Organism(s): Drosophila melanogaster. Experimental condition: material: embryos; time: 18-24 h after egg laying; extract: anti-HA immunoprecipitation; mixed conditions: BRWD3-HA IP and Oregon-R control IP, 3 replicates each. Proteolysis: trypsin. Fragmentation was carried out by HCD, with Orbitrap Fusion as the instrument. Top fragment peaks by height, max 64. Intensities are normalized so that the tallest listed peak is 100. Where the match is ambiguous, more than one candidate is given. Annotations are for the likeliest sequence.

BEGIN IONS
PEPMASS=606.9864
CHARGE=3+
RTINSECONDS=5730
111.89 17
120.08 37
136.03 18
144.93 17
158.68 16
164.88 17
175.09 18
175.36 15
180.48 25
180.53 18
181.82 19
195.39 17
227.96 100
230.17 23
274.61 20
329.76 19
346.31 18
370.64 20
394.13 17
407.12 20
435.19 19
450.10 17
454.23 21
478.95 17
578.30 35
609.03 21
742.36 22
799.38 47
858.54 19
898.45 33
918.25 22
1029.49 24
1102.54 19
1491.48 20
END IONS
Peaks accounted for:
y6	578.30
b4	742.36
b5 +G	799.38
b6 +V	898.45
b7 +M	1029.49
immonium F	120.08
tag ion	230.17
First choice: (tmt)-SFYDGVMLVGAFAGR (90%)
Modified residues: a TMT 6/10/11-plex tag on the N-terminus; Precursor mass error: +2.0 ppm; Intensity explained: 27%; Bond coverage: 5 of 14; Observed mass: 1817.937 Da; Order not fixed by the main ion series: S1-D4, L8-V9, G10-R15